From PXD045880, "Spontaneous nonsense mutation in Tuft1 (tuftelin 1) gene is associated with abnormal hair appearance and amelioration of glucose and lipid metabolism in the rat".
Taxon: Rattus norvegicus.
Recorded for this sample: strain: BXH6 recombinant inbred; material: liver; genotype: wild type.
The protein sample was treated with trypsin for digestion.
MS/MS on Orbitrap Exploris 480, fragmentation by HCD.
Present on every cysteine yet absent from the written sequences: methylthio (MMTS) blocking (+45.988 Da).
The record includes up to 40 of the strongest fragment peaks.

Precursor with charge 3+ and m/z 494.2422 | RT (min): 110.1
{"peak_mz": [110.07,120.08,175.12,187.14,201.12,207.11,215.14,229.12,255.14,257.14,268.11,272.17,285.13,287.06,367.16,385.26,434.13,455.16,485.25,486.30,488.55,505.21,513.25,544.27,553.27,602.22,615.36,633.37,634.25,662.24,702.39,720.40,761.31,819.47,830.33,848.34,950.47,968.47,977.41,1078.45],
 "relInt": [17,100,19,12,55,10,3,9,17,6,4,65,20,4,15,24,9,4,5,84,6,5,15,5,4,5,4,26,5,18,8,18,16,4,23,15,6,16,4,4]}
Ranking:
* DLFHCVSFTIPR: 75%
* DLFHCVSFTLPR: 25%
Measured neutral mass: 1479.705 Da
Annotation (top candidate):
110.07: imm H
120.08: imm F
175.12: y1
187.14: int. TI-CO
201.12: a2
215.14: int. TI
229.12: b2
255.14: y2-NH3
257.14: int. FH-CO
272.17: y2
285.13: int. FH
287.06: int. HC
385.26: y3
434.13: int. FHC
485.25: a4
486.30: y4
513.25: b4
544.27: y9-H2O++
553.27: y9++
615.36: y5-H2O
633.37: y5
634.25: a5
662.24: b5
702.39: y6-H2O
720.40: y6
761.31: b6
819.47: y7
830.33: b7-H2O
848.34: b7
950.47: y8-H2O
968.47: y8
1078.45: b9-H2O